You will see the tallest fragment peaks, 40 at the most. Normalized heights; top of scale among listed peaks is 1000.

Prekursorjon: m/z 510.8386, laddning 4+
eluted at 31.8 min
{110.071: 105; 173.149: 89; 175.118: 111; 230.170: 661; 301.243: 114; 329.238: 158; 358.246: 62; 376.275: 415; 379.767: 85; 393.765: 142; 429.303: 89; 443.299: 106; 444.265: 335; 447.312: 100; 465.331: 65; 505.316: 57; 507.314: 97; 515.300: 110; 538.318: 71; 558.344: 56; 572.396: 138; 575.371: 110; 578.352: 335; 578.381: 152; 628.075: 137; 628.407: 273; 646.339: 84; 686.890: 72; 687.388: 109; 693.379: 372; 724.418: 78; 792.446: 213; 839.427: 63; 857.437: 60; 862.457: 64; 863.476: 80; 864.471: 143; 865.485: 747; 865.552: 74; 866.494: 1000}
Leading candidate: (+229.16)-K(+229.16)QAVPEK(+229.16)PVK(+229.16)
Confidence: 0.90
Modified residues: a TMT 6/10/11-plex tag on the N-terminus, a TMT 6/10/11-plex tag on K1, a TMT 6/10/11-plex tag on K7 and a TMT 6/10/11-plex tag on K10; Molecular formula: C83[13C]16H170N18[15N]4O22; Intensity explained: 24%; Precursor neutral mass: 2039.325 Da; Stretches of unproven order: K1-Q2, P5-E6, P8-V9
Fragment annotation:
| m/z | ion |
|---|---|
| 230.170 | whole tag |
| 358.246 | b2++ |
| 376.275 | y1+ |
| 393.765 | b3++ |
| 443.299 | b4++ |
| 465.331 | y4++ |
| 572.396 | y3+ |
| 578.381 | y6++ |

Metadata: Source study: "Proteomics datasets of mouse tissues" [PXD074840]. The sample analysed here came from Mus musculus. Sample conditions: strain: C57BL/6N; sex: male and female mixed in TMT set. The protein sample was treated with trypsin for digestion. Instrument and fragmentation method: Orbitrap Exploris 240, HCD.